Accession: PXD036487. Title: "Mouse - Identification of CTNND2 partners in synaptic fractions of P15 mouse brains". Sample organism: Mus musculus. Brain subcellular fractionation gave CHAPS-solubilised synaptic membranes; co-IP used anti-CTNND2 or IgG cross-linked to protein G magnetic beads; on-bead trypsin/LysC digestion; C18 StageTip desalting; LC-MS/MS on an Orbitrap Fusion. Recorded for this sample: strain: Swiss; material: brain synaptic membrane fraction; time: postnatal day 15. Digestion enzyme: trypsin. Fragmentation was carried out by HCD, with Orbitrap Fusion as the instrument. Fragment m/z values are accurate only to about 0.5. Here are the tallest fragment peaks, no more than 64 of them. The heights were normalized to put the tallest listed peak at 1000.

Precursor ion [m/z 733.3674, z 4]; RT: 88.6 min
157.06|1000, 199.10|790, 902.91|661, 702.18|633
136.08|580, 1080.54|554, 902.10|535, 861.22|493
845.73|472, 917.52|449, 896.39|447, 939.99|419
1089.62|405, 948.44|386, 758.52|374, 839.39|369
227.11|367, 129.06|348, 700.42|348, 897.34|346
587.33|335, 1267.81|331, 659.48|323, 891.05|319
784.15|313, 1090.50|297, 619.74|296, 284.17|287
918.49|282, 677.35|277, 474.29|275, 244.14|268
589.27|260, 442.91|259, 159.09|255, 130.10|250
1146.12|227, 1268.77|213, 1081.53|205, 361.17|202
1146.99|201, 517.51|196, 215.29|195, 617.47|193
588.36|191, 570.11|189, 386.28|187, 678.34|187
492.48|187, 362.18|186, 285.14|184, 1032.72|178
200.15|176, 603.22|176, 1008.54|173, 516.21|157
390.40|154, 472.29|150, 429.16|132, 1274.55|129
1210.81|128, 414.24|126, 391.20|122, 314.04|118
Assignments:
y1-H2O: 129.06
immonium W: 159.09
a2: 199.10
b2: 227.11
b3: 284.17
y3: 390.40
b9²⁺: 492.48
y6: 677.35
y23³⁺ or b16-H2O²⁺: 845.73
y16²⁺: 861.22
y25³⁺: 902.10
y26³⁺: 939.99
y9: 1008.54
y20²⁺: 1089.62
y21²⁺: 1146.12
y22²⁺ or b23-H2O²⁺: 1210.81
y23²⁺: 1267.81
Rank 1: LLGLNELDDLLGKESPSKDSEPSCWGK (high)
PTMs: none
Error: +0.9 ppm
From protein: Plakophilin-4 (Pkp4, Q68FH0)
Measured neutral mass: 2929.440 Da
Order not shown by the fragments: N5-E6, G12-K18, D19-E21, P22-C24, W25-K27